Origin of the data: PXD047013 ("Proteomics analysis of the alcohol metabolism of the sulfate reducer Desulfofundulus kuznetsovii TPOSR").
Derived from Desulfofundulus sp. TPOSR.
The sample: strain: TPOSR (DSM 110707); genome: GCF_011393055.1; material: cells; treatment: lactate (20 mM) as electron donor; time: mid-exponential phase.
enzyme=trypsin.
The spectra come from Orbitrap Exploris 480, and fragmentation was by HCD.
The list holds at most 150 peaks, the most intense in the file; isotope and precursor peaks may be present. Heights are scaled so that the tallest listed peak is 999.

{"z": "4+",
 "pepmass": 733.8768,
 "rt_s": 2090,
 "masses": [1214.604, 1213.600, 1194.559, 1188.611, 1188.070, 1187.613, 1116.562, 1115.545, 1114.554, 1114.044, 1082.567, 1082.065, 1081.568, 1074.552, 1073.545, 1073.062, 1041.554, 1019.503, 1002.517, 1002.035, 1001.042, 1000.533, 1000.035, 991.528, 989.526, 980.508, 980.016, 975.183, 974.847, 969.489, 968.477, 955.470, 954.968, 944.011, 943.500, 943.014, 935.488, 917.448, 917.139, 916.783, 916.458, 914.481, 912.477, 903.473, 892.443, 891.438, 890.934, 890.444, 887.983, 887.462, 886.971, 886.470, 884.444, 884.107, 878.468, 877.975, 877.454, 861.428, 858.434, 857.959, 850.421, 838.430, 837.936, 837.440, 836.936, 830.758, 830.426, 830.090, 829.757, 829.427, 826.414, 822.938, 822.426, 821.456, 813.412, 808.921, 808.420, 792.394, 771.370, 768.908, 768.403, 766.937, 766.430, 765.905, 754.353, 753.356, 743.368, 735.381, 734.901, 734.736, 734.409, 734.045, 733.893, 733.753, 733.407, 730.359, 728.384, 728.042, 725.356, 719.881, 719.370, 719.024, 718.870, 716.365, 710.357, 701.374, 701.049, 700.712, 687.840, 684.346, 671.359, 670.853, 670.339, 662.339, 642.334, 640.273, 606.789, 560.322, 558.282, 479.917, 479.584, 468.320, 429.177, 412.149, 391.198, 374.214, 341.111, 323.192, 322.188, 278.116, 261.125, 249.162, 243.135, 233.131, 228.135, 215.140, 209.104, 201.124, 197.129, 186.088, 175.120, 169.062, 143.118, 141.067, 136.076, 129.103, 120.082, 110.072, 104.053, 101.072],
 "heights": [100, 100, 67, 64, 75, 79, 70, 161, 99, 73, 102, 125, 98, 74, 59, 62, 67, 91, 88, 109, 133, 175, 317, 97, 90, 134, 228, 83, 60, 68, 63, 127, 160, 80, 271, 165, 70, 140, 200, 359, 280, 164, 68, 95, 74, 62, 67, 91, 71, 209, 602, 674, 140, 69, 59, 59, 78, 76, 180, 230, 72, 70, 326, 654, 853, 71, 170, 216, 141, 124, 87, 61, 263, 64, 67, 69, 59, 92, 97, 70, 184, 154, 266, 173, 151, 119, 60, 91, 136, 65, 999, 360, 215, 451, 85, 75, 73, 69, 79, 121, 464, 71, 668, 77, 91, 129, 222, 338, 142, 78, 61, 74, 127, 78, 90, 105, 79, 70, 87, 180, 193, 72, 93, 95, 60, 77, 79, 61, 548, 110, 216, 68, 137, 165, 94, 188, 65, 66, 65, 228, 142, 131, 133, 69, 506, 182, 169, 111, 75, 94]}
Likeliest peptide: QDNAAGTLYNLVGFQTHLKWDEQKR (very high, 99%)
Modifications: none
Calculated monoisotopic mass: 2931.4628 Da
Precursor mass error: +5.2 ppm
Matched intensity: 30%
Cleavages seen: 13 of 24
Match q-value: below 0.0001
Neutral mass: 2931.478 Da
Peak labels: 836.94 is y13^2, 886.47 is y14^2, 837.44 is y13^2 isotope, 886.97 is y14^2 isotope, 136.08 is imm(Y), 837.94 is y13^2 2nd isotope, 1000.04 is y16^2, 1000.53 is y16^2 isotope, 120.08 is imm(F), 943.01 is y15^2, 754.35 is b8-NH3, 175.12 is y1, 1001.04 is y16^2 2nd isotope, 1082.07 is y17^2 isotope, 753.36 is b8-H2O, 110.07 is imm(H), 640.27 is b7-H2O, 1082.57 is y17^2 2nd isotope, 1081.57 is y17^2, 771.37 is b8, 991.53 is y16-NH3^2, 412.15 is b4-NH3, 101.07 is a1, 429.18 is b4, 989.53 is y7, 341.11 is b3-NH3, 662.34 is y10-NH3^2, 877.45 is y14-H2O^2, 861.43 is y6, 670.85 is y10^2, 560.32 is y4, 935.49 is y24^3, 838.43 is y13^2 3rd isotope, 808.92 is y12^2 isotope, 1073.06 is y17-NH3^2, 671.36 is y10^2 isotope, 391.20 is int LYN, 743.37 is a8, 808.42 is y12^2